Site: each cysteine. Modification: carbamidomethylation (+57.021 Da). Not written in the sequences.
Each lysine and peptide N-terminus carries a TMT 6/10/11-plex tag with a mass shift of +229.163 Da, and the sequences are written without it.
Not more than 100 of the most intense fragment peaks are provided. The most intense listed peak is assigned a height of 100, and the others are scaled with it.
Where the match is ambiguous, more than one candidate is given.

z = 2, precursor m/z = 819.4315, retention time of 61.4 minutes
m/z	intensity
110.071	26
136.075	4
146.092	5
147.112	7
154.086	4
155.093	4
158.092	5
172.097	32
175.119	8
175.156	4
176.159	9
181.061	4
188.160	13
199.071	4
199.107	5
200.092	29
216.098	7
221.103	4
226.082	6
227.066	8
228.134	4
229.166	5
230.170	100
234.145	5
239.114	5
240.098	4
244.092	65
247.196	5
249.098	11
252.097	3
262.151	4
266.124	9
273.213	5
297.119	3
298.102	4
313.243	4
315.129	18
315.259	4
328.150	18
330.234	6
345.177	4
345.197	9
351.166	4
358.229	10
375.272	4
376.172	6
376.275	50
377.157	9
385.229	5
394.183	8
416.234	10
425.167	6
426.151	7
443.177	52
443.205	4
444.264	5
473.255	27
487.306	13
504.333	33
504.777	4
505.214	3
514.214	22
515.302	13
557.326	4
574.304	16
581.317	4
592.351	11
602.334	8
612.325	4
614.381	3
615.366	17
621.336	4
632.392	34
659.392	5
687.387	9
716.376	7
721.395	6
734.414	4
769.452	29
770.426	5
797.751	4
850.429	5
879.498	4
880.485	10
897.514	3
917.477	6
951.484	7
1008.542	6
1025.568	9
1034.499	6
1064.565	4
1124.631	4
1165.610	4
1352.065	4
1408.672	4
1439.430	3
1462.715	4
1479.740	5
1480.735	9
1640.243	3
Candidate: QDTITEESEK (confidence 99%)
Mods: only the fixed ones
Formula: C63[13C]8H118N14[15N]2O27
Calculated mass: 1636.8561 Da
Error: -4.7 ppm
Protein: Pre-mRNA cleavage complex 2 protein Pcf11 (PCF11, O94913)
Position in protein: 457-466
Species: Homo sapiens
Precursor neutral mass: 1636.848 Da
Order taken from the database: S8-E9
Assignments:
ion	m/z
tag ion	230.170
a1	330.234
b1	358.229
y1	376.275
b2	473.255
y2-H2O	487.306
b3	574.304
y3	592.351
a4	659.392
b4	687.387
y4	721.395
b5-H2O	770.426
y5	850.429
b6	917.477
y6	951.484
y7	1064.565
y8	1165.610

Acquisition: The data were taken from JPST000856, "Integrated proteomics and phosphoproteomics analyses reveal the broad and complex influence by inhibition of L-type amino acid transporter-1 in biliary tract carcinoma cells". The analysed material came from Homo sapiens. The sample: strain: KKU-100; material: biliary tract cancer cells; extract: whole proteome. enzyme=trypsin. The measurements were made on Q Exactive.